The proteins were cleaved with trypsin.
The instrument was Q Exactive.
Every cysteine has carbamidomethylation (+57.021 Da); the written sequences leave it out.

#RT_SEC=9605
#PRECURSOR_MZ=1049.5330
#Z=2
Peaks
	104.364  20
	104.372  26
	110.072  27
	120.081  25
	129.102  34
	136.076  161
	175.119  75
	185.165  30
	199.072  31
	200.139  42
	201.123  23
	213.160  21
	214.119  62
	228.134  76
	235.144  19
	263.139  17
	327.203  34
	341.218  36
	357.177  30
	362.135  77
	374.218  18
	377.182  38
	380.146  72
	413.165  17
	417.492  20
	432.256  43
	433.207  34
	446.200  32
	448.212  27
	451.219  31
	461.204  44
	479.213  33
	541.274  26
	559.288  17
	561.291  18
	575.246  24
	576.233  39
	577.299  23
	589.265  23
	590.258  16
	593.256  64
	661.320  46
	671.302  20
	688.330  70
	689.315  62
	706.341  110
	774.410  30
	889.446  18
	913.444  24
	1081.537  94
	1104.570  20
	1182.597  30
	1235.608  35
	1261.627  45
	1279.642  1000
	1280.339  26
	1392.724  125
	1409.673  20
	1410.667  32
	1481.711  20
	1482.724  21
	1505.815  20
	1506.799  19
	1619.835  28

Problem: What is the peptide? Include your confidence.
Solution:
1. ESYVNLIPTPAGGTHESGLR - firm, 99%

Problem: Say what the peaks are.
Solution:
110.072	immonium H
136.076	immonium Y
175.119	y1
199.072	b2-H2O
200.139	NL-CO internal
214.119	VN internal
228.134	NL internal
235.144	YV-CO internal
263.139	YV internal
327.203	VNL internal
341.218	NLI internal
362.135	b3-H2O
377.182	YVN internal
380.146	b3
432.256	y4
451.219	a4
461.204	b4-H2O
479.213	b4
541.274	y11²⁺
575.246	b5-H2O
576.233	b5-NH3
593.256	b5
688.330	b6-H2O
689.315	b6-NH3
706.341	b6
913.444	y9
1081.537	y11
1182.597	y12
1261.627	y13-H2O
1279.642	y13
1392.724	y14
1505.815	y15
1619.835	y16

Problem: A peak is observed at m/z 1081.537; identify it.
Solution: The ion at m/z 1081.537 is y11, corresponding to the last 11 residues (PAGGTHESGLR), charge 1+.

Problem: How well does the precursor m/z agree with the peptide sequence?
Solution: The m/z calculates to 1049.5318, so the error is +1.1 ppm.

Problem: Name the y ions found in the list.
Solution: y1, y4, y9, y11, y12, y13, y14, y15 and y16.

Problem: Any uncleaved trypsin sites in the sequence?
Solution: Zero missed sites.